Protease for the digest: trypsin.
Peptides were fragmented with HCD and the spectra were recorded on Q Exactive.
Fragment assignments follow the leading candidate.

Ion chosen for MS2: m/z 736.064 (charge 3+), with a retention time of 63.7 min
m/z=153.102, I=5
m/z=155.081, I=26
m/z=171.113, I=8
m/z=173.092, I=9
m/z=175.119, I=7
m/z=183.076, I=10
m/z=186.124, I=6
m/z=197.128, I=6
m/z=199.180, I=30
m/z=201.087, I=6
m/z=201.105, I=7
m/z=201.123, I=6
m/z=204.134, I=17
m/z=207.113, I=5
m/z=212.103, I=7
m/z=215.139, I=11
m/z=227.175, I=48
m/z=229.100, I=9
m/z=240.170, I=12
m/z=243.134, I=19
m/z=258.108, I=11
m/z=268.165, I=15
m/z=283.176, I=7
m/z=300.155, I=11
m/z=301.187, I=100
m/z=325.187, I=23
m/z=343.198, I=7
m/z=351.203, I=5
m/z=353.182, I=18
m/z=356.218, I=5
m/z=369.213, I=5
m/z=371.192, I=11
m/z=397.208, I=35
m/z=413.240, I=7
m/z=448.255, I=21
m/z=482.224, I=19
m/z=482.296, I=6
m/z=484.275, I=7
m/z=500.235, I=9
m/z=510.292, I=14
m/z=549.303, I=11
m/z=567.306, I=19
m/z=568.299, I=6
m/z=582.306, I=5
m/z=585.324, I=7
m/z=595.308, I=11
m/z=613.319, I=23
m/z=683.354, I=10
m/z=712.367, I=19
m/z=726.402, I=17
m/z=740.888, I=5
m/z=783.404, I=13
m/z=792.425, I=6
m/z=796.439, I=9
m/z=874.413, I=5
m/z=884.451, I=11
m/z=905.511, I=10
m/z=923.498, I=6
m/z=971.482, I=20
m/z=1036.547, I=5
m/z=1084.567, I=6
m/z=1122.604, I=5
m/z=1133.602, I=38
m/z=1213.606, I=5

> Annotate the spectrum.
* 204.134 = y2 +GK
* 301.187 = y3 +P
* 448.255 = y4 +F
* 549.303 = y5 +T
* 712.367 = y6 +Y
* 783.404 = y7 +A
* 884.451 = y8 +T
* 971.482 = y9 +S
* 1084.567 = y10 +L
* 1213.606 = y11 +E
* 740.888 = y14++ +PGI
* 201.087 = b2 +EA
* 258.108 = b3 +G
* 371.192 = b4 +I
* 500.235 = b5 +E
* 613.319 = b6 +L
* 726.402 = b7 +I
* 1122.604 = b11
* 186.124 = y2-H2O
* 283.176 = y3-H2O
* 683.354 = y13-H2O++
* 183.076 = b2-H2O
* 353.182 = b4-H2O
* 482.224 = b5-H2O
* 595.308 = b6-H2O
* 173.092 = a2
* 343.198 = a4
* 585.324 = a6
* 155.081 = int PG
* 171.113 = int GI
* 201.123 = int LS
* 215.139 = int IE-CO
* 243.134 = int IE
* 268.165 = int IPG
* 300.155 = int GIE
* 356.218 = int IEL
* 397.208 = int PGIE
* 413.240 = int GIEL
* 510.292 = int PGIEL

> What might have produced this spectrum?
EAGIELIPGIELSTAYTFPGK
Chance of being right: 0.99
Likely co-fragmented peptide: ILIPMINEAAFIK/2 at m/z 736.93, with b2 227.175, y7 792.425, y8 905.511, y9 1036.547, y10 1133.602